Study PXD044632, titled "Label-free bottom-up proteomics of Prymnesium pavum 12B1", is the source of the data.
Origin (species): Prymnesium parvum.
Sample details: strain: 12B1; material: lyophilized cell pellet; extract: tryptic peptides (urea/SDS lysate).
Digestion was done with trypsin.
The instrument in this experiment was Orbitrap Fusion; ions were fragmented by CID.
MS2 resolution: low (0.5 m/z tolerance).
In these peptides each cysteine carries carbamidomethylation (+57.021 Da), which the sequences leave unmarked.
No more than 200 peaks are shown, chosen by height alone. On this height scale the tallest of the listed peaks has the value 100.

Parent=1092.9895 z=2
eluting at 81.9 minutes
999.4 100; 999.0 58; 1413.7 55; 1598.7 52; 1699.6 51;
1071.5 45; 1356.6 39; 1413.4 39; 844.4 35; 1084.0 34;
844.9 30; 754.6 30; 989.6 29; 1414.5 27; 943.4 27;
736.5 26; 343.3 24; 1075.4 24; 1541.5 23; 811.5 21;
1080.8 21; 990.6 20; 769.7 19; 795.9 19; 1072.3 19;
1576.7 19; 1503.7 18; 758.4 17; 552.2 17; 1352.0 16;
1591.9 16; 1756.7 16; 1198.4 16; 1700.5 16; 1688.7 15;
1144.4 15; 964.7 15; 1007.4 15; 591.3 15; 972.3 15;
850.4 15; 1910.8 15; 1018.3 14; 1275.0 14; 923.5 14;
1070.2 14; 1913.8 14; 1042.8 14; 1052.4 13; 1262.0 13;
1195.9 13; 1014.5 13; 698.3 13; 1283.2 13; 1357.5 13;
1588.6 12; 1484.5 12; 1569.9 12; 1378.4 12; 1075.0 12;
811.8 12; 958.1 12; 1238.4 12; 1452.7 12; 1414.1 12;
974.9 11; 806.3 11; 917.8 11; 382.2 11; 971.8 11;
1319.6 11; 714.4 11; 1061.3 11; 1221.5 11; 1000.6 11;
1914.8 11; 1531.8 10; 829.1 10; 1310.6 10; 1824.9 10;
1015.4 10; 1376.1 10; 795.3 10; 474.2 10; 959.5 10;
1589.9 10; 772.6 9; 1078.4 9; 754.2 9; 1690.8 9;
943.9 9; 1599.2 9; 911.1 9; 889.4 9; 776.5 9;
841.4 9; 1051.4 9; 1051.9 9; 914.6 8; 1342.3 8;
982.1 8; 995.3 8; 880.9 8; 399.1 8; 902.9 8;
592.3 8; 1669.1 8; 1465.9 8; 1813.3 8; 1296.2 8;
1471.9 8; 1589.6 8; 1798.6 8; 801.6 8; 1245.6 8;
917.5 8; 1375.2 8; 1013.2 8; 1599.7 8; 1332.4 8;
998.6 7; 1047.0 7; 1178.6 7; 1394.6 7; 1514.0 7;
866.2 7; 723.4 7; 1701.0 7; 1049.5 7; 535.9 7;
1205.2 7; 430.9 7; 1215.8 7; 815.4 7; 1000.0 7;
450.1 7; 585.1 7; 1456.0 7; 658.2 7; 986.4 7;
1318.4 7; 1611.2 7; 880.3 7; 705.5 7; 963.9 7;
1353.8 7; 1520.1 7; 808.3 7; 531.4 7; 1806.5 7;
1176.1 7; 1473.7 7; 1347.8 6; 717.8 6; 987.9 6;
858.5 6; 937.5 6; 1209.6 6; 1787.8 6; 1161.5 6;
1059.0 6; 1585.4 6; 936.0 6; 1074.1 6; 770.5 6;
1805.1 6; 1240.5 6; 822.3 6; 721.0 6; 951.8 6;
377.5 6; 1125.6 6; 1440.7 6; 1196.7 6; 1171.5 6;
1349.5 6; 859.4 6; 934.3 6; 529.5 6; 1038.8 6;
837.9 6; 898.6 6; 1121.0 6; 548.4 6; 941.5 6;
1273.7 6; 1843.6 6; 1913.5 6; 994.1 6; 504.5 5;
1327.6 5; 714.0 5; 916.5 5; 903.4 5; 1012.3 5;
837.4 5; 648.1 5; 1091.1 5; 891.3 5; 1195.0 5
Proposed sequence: STPSLTGGAGPECESYTFAPR - 99%
Formula: C93H141N25O34S; Precursor mass error: -6.8 ppm; Explained intensity: 22%; Bonds covered: 11 of 20; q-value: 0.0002; Protein match: Uncharacterized protein (AB1Y20_003958, A0AB34J8J3); Location: 346-366; Observed mass: 2183.964 Da
Marked peaks:
* 343.3 = y3
* 591.3 = y5
* 754.2 = y6 or b9-H2O
* 811.5 = b10-H2O
* 841.4 = y7
* 850.4 = y16^2
* 999.4 = y19^2
* 1084.0 = prec-H2O^2
* 1356.6 = y11
* 1357.5 = y11 13C
* 1413.7 = y12
* 1484.5 = y13
* 1541.5 = y14
* 1576.7 = b16-H2O
* 1598.7 = y15
* 1699.6 = y16
* 1700.5 = y16 13C
* 1913.8 = b19
* 1914.8 = b19 13C